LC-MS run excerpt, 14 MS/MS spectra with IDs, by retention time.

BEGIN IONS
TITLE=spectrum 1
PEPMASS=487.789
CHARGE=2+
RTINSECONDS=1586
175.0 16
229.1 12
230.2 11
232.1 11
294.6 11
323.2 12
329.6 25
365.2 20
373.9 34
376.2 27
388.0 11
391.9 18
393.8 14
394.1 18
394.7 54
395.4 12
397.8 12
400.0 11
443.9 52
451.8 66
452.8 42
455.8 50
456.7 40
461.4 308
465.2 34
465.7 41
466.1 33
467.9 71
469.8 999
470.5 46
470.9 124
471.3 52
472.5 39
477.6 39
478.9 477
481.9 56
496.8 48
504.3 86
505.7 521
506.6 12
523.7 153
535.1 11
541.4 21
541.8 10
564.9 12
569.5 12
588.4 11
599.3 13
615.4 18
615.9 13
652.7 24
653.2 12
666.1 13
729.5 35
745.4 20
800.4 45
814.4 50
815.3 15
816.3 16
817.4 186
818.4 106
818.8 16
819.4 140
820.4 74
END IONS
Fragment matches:
| m/z | ion |
|---|---|
| 471.3 | y5 |
| 376.2 | b1 +[TMTpro]-A |
| 504.3 | b2 +Q |
| 729.5 | b5 +PGA |
| 800.4 | b6 +A |
| 478.9 | precursor-18^2 |
Putative peptide: [TMTpro]-AQPGAAR
How sure: strong
Observed mass: 973.563 Da

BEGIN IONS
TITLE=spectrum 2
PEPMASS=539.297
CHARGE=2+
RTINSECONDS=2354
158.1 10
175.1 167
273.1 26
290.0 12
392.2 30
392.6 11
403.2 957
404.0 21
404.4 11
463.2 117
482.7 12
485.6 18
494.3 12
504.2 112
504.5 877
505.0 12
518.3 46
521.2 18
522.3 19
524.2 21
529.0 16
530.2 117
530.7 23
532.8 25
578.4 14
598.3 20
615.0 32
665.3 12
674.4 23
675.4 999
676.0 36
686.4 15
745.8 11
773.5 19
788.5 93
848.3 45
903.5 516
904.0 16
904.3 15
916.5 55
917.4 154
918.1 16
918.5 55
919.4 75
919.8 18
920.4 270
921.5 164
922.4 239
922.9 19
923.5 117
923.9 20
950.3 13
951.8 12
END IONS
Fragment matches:
| m/z | ion |
|---|---|
| 175.1 | y1 +R |
| 403.2 | y3 +ID |
| 518.3 | y4 +D |
| 392.2 | b1 +[TMTpro]-S |
| 463.2 | b2 +A |
| 675.4 | b4 +PD |
| 788.5 | b5 +I |
| 903.5 | b6 +D |
| 273.1 | y2-17 |
| 598.3 | y5-17 |
| 530.2 | precursor-18^2 |
Putative peptide: [TMTpro]-SAPDIDR
How sure: very strong
Observed mass: 1076.579 Da

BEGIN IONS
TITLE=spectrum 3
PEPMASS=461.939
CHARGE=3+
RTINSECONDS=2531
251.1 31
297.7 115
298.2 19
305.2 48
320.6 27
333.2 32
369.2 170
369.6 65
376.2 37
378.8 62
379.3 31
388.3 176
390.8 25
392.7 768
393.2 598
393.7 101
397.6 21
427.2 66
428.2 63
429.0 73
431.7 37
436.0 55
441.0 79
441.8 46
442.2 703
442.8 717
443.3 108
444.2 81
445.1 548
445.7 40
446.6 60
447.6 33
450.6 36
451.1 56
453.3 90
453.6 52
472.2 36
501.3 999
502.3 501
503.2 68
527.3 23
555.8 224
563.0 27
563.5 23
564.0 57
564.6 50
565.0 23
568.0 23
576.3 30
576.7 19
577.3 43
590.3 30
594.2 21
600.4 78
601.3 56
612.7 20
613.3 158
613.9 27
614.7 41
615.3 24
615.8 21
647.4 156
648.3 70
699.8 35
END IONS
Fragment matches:
| m/z | ion |
|---|---|
| 333.2 | y3 +ASR |
| 501.3 | y5 +PA |
| 600.4 | y6 +V |
| 369.2 | y7^2 +H |
| 647.4 | b4 |
| 392.7 | b5^2 +H |
| 442.8 | b6^2 +V |
| 648.3 | b4 isotope |
Putative peptide: [TMTpro]-VTAAHVPAASR
How sure: strong
Observed mass: 1382.795 Da

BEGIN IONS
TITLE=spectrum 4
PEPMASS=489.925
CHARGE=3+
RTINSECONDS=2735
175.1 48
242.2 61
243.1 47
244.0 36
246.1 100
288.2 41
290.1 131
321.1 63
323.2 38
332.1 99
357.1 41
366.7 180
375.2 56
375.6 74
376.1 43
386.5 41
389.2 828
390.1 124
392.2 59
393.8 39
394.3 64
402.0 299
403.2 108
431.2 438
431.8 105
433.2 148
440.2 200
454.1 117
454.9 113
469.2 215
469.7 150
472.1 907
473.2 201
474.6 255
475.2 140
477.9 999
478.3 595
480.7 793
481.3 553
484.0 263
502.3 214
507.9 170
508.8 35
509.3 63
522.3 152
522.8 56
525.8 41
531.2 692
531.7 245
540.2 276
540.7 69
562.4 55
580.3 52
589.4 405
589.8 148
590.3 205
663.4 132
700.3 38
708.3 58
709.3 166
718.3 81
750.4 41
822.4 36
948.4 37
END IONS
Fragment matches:
| m/z | ion |
|---|---|
| 175.1 | y1 +R |
| 290.1 | y2 +D |
| 389.2 | y3 +V |
| 502.3 | y4 +I |
| 589.4 | y5 +S |
| 718.3 | y6 +E |
| 454.1 | y8^2 +TS |
| 562.4 | b3 +[TMTpro]-EAG |
| 663.4 | b4 +T |
| 750.4 | b5 +S |
| 375.6 | b5^2 |
| 440.2 | b6^2 +E |
| 540.2 | b8^2 +SI |
| 589.8 | b9^2 +V |
| 366.7 | b5-18^2 |
| 431.2 | b6-18^2 |
| 948.4 | b7-18 |
| 531.2 | b8-18^2 |
| 390.1 | y3 isotope |
Putative peptide: [TMTpro]-EAGTSESIVDR
How sure: very strong
Observed mass: 1466.753 Da

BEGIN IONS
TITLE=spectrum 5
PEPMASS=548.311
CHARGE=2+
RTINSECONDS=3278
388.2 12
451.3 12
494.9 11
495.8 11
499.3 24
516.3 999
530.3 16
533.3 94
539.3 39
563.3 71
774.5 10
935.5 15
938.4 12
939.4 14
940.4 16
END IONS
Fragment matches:
| m/z | ion |
|---|---|
| 563.3 | y5 |
| 533.3 | b2 +[TMTpro]-LD |
| 774.5 | b5 +GIA |
| 516.3 | b2-17 |
| 539.3 | precursor-18^2 |
Putative peptide: [TMTpro]-LDGIAM[Oxidation]R
How sure: strong
Observed mass: 1094.607 Da

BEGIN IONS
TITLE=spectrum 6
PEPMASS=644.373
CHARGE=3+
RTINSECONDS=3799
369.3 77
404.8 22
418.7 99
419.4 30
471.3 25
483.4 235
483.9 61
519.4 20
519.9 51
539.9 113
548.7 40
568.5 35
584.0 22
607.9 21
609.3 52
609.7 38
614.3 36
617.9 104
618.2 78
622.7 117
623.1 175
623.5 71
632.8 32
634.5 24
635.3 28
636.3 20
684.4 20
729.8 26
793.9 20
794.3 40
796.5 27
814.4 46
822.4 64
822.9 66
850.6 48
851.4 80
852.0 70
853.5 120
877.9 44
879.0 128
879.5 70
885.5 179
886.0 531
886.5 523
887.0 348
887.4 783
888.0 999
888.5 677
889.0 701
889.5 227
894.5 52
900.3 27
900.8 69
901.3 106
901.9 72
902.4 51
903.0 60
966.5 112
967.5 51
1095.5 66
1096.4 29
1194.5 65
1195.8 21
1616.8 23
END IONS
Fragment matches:
| m/z | ion |
|---|---|
| 796.5 | y6 |
| 853.5 | y7 +G |
| 966.5 | y8 +I |
| 1095.5 | y9 +E |
| 1194.5 | y10 +V |
| 369.3 | b1^2 +[TMTpro]-K[TMTpro] |
| 483.4 | b3^2 +VE |
| 568.5 | b5^2 +IG |
| 794.3 | b8^2 +C[Carbamidomethyl]YQ |
| 822.4 | b9^2 +G |
| 879.0 | b10^2 +L |
| 418.7 | b2^2 or y7-17^2 |
| 539.9 | b4^2 or y9-17^2 |
| 967.5 | y8 isotope |
| 1096.4 | y9 isotope |
Putative peptide: [TMTpro]-K[TMTpro]VEIGC[Carbamidomethyl]YQGLR
How sure: strong
Observed mass: 1930.097 Da

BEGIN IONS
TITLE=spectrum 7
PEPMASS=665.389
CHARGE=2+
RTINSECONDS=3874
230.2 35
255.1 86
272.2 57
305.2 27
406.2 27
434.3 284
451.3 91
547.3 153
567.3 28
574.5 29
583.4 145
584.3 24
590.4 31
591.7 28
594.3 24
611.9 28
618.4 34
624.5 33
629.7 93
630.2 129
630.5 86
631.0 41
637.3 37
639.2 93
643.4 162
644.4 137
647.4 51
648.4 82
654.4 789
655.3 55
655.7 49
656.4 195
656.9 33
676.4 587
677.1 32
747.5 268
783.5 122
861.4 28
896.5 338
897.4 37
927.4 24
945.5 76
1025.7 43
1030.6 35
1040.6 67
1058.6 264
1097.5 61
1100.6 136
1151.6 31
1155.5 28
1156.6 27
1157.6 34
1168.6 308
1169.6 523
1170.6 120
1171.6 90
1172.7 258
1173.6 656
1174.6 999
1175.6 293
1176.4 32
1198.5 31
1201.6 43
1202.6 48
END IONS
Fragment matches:
| m/z | ion |
|---|---|
| 272.2 | y2 +PR |
| 583.4 | y5 +PTL |
| 654.4 | y6 +A |
| 783.5 | y7 +E |
| 896.5 | y8 +L |
| 434.3 | b1 +[TMTpro]-E |
| 547.3 | b2 +L |
| 676.4 | b3 +E |
| 747.5 | b4 +A |
| 945.5 | b6 +PT |
| 1058.6 | b7 +L |
| 1155.5 | b8 +P |
| 255.1 | y2-17 |
| 637.3 | y6-17 |
| 1040.6 | b7-18 |
| 406.2 | a1 |
| 648.4 | a3 |
| 1030.6 | a7 |
| 656.4 | precursor-18^2 |
| 584.3 | y5 isotope |
| 655.3 | y6 isotope |
| 897.4 | y8 isotope |
Putative peptide: [TMTpro]-ELEAPTLPR
How sure: very strong
Observed mass: 1328.763 Da

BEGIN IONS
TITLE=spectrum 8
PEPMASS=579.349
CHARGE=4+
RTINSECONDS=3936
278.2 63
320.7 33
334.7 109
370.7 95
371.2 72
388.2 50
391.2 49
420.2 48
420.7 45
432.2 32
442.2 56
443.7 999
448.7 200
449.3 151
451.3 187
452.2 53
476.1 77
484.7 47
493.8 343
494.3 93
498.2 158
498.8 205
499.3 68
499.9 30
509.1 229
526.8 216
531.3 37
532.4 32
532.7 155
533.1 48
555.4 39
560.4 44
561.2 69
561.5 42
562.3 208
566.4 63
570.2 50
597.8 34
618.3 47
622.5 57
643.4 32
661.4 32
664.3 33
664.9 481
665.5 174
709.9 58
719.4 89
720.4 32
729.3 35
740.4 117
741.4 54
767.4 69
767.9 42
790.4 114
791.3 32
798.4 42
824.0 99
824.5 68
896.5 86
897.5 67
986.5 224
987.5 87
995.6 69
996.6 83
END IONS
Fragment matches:
| m/z | ion |
|---|---|
| 432.2 | y4 |
| 531.3 | y5 +V |
| 618.3 | y6 +S |
| 719.4 | y7 +T |
| 790.4 | y8 +A |
| 986.5 | y10 +PV |
| 493.8 | y10^2 |
| 709.9 | y11^2 +K[TMTpro] |
| 767.4 | y12^2 +D |
| 824.0 | y13^2 +L |
| 442.2 | b1 +[TMTpro]-H |
| 555.4 | b2 +L |
| 334.7 | b3^2 +L |
| 896.5 | b5 +LD |
| 448.7 | b5^2 |
| 664.9 | b6^2 +K[TMTpro] |
| 509.1 | b8^3 +PV |
| 532.7 | b9^3 +A |
| 720.4 | y7 isotope |
| 791.3 | y8 isotope |
| 987.5 | y10 isotope |
Putative peptide: [TMTpro]-HLLLDK[TMTpro]PVATSVEGAR
How sure: very strong
Observed mass: 2313.367 Da

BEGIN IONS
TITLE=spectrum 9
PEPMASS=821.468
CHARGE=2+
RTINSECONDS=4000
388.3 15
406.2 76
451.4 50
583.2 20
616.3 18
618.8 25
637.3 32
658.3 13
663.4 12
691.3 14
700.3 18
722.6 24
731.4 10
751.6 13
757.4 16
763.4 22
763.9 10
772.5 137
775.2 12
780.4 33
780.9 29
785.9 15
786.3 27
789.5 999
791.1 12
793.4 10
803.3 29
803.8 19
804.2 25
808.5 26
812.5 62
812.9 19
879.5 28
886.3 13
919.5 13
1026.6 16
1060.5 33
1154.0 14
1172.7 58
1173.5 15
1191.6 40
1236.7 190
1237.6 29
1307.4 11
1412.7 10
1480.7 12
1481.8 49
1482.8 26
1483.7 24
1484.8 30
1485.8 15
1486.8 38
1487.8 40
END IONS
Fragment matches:
| m/z | ion |
|---|---|
| 451.4 | y1 +K[TMTpro] |
| 637.3 | y2 +W |
| 808.5 | y4 +GN |
| 879.5 | y5 +A |
| 1236.7 | y8 +PLM[Oxidation] |
| 618.8 | y8^2 |
| 406.2 | b1 +[TMTpro]-T |
| 763.4 | b4 +PLM[Oxidation] |
| 1191.6 | b8 |
| 812.5 | precursor-18^2 |
| 1237.6 | y8 isotope |
Putative peptide: [TMTpro]-TPLM[Oxidation]AGNWK[TMTpro]
How sure: very strong
Observed mass: 1640.921 Da

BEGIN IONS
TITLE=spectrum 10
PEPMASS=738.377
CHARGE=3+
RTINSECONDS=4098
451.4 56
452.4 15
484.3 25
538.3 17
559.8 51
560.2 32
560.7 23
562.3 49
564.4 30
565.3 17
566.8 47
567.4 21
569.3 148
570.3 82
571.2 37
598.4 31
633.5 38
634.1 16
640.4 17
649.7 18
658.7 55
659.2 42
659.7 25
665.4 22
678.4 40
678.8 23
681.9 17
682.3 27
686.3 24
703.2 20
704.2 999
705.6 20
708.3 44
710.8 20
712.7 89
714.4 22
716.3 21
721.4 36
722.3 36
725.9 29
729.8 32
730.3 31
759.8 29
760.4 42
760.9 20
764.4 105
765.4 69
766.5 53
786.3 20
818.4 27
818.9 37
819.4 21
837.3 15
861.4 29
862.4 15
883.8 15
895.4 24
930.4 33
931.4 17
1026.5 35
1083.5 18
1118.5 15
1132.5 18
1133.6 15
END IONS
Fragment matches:
| m/z | ion |
|---|---|
| 569.3 | y4 |
| 682.3 | y5 +I |
| 633.5 | b3 +[TMTpro]-EAQ |
| 764.4 | b4 +M |
| 861.4 | b5 +P |
| 862.4 | b5 isotope |
Putative peptide: [TMTpro]-EAQMPTGLDGGIGIPHC[Carbamidomethyl]R
How sure: strong
Observed mass: 2212.109 Da

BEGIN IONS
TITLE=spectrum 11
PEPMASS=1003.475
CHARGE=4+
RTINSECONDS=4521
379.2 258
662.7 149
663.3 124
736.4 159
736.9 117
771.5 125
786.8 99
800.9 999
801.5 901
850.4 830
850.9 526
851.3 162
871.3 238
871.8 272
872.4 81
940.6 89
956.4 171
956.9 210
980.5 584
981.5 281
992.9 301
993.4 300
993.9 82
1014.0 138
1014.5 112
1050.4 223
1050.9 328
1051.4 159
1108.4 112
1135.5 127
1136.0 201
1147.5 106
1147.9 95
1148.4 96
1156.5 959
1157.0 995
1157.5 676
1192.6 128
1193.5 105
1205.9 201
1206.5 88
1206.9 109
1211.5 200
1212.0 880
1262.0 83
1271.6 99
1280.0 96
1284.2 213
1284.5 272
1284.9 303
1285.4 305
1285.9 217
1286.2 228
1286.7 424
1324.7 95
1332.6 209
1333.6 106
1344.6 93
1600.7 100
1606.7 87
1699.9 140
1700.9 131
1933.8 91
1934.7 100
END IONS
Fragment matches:
| m/z | ion |
|---|---|
| 379.2 | y3 +FGR |
| 980.5 | y10 |
| 1192.6 | y12 +PD |
| 871.3 | y16^2 |
| 992.9 | y19^2 +GAD |
| 1050.9 | y20^2 +D |
| 1108.4 | y21^2 +D |
| 1157.0 | y22^2 +P |
| 771.5 | y22^3 |
| 1206.5 | y23^2 +V |
| 1344.6 | y25^2 +FE |
| 1324.7 | b9 |
| 663.3 | b9^2 |
| 736.4 | b10^2 +F |
| 1600.7 | b11 +E |
| 800.9 | b11^2 |
| 1699.9 | b12 +V |
| 850.4 | b12^2 |
| 956.9 | b14^2 +PD |
| 1014.0 | b15^2 +D |
| 1136.0 | b18^2 +GAD |
| 1332.6 | b21^2 +ETY |
| 940.6 | b22^3 +R |
| 1212.0 | b31^3 |
| 1280.0 | b33^3 +FG |
| 1147.5 | y22-18^2 |
| 981.5 | y10 isotope |
| 1193.5 | y12 isotope |
| 1700.9 | b12 isotope |
Putative peptide: [TMTpro]-RPFPQSSGYFEVPDDGADETYRPDGSIATGDFGR
How sure: strong
Observed mass: 4009.871 Da

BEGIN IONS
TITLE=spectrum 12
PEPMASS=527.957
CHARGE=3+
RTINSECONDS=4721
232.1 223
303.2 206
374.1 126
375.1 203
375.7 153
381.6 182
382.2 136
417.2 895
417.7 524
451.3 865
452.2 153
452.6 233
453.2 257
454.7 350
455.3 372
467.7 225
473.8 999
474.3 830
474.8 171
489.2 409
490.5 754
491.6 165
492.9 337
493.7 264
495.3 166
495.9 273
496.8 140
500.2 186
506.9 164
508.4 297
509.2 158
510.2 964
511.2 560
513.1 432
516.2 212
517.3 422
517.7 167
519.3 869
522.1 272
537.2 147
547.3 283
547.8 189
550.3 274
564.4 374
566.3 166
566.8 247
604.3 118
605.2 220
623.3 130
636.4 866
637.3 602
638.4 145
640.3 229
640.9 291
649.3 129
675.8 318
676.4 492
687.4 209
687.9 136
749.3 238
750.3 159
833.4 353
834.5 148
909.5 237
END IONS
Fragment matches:
| m/z | ion |
|---|---|
| 232.1 | y2 +GR |
| 303.2 | y3 +A |
| 374.1 | y4 +A |
| 489.2 | y5 +D |
| 636.4 | y6 +F |
| 749.3 | y7 +L |
| 375.1 | y7^2 |
| 495.9 | y10^2 +GLA |
| 649.3 | b4 |
| 833.4 | b6 +LA |
| 417.2 | b6^2 |
| 473.8 | b7^2 +L |
| 547.3 | b8^2 +F |
| 640.3 | b10^2 +DA |
| 675.8 | b11^2 +A |
| 564.4 | a3 |
| 522.1 | precursor-18^3 |
| 834.5 | b6 isotope |
Putative peptide: [TMTpro]-SAEGLALFDAAGR
How sure: strong
Observed mass: 1580.849 Da

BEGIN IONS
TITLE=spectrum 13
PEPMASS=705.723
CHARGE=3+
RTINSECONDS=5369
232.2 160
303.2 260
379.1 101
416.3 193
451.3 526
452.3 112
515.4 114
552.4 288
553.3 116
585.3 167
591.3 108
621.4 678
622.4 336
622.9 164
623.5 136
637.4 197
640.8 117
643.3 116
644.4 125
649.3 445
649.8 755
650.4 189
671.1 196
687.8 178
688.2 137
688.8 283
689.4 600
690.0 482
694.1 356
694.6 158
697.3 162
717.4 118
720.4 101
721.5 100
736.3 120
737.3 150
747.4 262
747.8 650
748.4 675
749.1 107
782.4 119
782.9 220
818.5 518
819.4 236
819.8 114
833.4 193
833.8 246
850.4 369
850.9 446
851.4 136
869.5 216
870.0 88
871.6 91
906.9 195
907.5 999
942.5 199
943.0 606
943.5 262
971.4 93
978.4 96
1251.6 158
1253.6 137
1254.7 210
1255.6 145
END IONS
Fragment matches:
| m/z | ion |
|---|---|
| 232.2 | y2 +GR |
| 303.2 | y3 +A |
| 416.3 | y4 +L |
| 515.4 | y5 +V |
| 643.3 | y6 +Q |
| 871.6 | y8 +EV |
| 649.8 | y12^2 |
| 717.4 | b4 |
| 818.5 | b5 +T |
| 622.9 | b9^2 |
| 687.8 | b10^2 +E |
| 737.3 | b11^2 +V |
| 850.9 | b13^2 +QV |
| 906.9 | b14^2 +L |
| 943.0 | b15^2 +A |
| 971.4 | b16^2 +G |
| 819.4 | b5 isotope |
Putative peptide: [TMTpro]-LGELTPDDVEVQVLAGR
How sure: strong
Observed mass: 2114.147 Da

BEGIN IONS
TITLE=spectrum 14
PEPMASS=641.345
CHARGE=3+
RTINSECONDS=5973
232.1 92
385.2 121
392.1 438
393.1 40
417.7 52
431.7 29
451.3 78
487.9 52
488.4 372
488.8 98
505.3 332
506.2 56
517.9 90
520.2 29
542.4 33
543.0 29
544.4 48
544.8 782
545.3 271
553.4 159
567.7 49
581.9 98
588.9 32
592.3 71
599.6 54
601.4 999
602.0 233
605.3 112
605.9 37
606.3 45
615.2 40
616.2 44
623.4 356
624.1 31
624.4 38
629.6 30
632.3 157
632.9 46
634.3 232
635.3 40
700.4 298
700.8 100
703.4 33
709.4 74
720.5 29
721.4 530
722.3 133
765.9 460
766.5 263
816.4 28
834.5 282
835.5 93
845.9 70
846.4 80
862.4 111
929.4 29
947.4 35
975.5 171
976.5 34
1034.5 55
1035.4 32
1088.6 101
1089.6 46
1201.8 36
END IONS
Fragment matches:
| m/z | ion |
|---|---|
| 232.1 | y2 +GR |
| 392.1 | y3 +C[Carbamidomethyl] |
| 634.3 | y5 +EL |
| 721.4 | y6 +S |
| 834.5 | y7 +I |
| 417.7 | y7^2 |
| 947.4 | y8 +L |
| 862.4 | b5 |
| 975.5 | b6 +L |
| 1088.6 | b7 +L |
| 544.8 | b7^2 |
| 1201.8 | b8 +I |
| 601.4 | b8^2 |
| 765.9 | b11^2 +SEL |
| 846.4 | b12^2 +C[Carbamidomethyl] |
| 616.2 | y5-18 |
| 703.4 | y6-18 |
| 816.4 | y7-18 |
| 592.3 | b8-18^2 |
| 505.3 | y4 or b2 |
| 700.4 | b10-18^2 or y12-18^2 |
| 393.1 | y3 isotope |
| 635.3 | y5 isotope |
| 722.3 | y6 isotope |
| 835.5 | y7 isotope |
| 976.5 | b6 isotope |
| 1089.6 | b7 isotope |
Putative peptide: [TMTpro]-AELDELLISELC[Carbamidomethyl]GR
How sure: very strong
Observed mass: 1921.013 Da

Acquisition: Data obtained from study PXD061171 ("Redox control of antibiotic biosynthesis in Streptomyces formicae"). Source organism: Streptomyces formicae. Recorded for this sample: material: whole-cell biomass; medium: SFM agar; time: 5 days growth. Protein digestion was performed with trypsin. Mass spectrometer Orbitrap Eclipse, fragmentation CID. MS2 resolution: low (0.5 m/z tolerance).